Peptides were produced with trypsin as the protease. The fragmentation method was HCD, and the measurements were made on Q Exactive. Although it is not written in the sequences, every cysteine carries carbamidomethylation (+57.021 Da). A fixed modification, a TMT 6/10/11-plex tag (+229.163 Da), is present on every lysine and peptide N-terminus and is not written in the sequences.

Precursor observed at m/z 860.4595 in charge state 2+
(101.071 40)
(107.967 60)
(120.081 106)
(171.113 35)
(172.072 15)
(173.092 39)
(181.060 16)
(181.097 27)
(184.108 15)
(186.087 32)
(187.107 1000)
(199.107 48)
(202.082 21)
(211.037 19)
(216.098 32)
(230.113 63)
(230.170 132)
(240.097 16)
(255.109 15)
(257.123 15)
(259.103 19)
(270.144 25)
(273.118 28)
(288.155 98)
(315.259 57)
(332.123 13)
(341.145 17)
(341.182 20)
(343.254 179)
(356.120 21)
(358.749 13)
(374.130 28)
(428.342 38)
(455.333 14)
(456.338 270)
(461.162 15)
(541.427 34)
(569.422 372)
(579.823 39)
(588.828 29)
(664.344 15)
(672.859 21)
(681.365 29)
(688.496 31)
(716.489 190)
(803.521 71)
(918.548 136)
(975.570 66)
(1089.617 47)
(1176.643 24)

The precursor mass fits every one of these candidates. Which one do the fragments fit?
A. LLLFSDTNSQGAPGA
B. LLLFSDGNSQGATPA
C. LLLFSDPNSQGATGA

LLLFSDGNSQGATPA, listed as B. Tally of matched b and y ions: 6 for A, 11 for B and 6 for C.

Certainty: 99%
Peak annotations: 101.071 Imm-Q, 120.081 Imm-F, 171.113 int(TP-CO), 172.072 int(GN), 173.092 int(AT), 181.097 int(TP-H2O), 186.087 int(QG), 187.107 y2, 199.107 int(TP), 202.082 int(NS), 216.098 int(SQ), 230.113 int(GAT), 230.170 tag ion, 255.109 int(SQG-H2O), 257.123 int(QGA), 259.103 int(GNS), 270.144 y3-H2O, 273.118 int(SQG), 288.155 y3, 315.259 a1, 341.182 y4-H2O, 343.254 b1, 374.130 int(SDGN), 428.342 a2, 456.338 b2, 541.427 a3, 569.422 b3, 688.496 a4, 716.489 b4, 803.521 b5, 918.548 b6, 975.570 b7, 1089.617 b8, 1176.643 b9